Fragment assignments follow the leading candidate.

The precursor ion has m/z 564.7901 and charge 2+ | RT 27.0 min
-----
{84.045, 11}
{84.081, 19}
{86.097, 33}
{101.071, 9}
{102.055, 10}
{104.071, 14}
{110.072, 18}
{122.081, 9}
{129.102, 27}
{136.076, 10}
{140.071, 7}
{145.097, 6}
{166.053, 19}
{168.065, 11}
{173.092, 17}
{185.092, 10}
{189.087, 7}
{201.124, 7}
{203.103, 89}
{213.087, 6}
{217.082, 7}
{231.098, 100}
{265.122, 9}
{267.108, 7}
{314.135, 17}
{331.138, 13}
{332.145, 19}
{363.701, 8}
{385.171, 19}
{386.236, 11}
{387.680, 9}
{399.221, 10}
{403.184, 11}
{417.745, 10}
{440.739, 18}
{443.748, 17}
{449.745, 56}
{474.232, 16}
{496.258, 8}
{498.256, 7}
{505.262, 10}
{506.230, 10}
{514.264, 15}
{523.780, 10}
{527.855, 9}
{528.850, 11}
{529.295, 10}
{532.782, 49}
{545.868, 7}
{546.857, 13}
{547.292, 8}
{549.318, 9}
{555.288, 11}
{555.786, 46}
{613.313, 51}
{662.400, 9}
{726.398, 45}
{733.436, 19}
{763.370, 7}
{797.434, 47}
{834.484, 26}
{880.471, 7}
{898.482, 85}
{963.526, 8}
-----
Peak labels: 84.045 (imm. E-H2O); 84.081 (imm. K-NH3); 86.097 (imm. L/I); 102.055 (imm. E); 136.076 (imm. Y); 145.097 (int TA-CO); 166.053 (y1+); 173.092 (int TA); 203.103 (a2+); 213.087 (b2-H2O+); 231.098 (b2+); 314.135 (b3-H2O+); 332.145 (b3+); 363.701 (y5++); 385.171 (b4-H2O+); 399.221 (y6++); 403.184 (b4+); 417.745 (y7-CH4SO++); 440.739 (y7-H2O++); 449.745 (y7++); 498.256 (b5-H2O+); 505.262 (y8-H2O++); 514.264 (y8++); 549.318 (y4-CH4SO+); 555.786 (parent-H2O++); 613.313 (y4+); 662.400 (y5-CH4SO+); 726.398 (y5+); 733.436 (y6-CH4SO+); 797.434 (y6+); 834.484 (y7-CH4SO+); 880.471 (y7-H2O+); 898.482 (y7+); 963.526 (b8+)
Peptide: TETALYRKM[+15.9949]
Probability: 99%
Modifications: oxidation on M9
Calculated monoisotopic mass: 1127.5645 Da
Error: +1.0 ppm
Intensity explained: 71%
Bond coverage: 6 of 8
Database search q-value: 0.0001
Protein match: Peptidyl-prolyl cis-trans isomerase FKBP8 (FKBP8, Q14318)
Location: 359-367
Organism: Homo sapiens
Order not fixed by the main ion series: Y6-K8

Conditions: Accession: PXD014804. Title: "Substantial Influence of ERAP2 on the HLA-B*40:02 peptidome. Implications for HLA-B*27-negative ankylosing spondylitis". Sample organism: Homo sapiens. Sample details: strain: HMy2.C1R transfected with HLA-B*40:02; material: B lymphoblastoid cells; extract: HLA class I-bound peptides (W6/32 immunoaffinity, acid elution). A protease was not used on the sample before the peptides were measured. For these measurements the instrument was Q Exactive and fragmentation was done by HCD.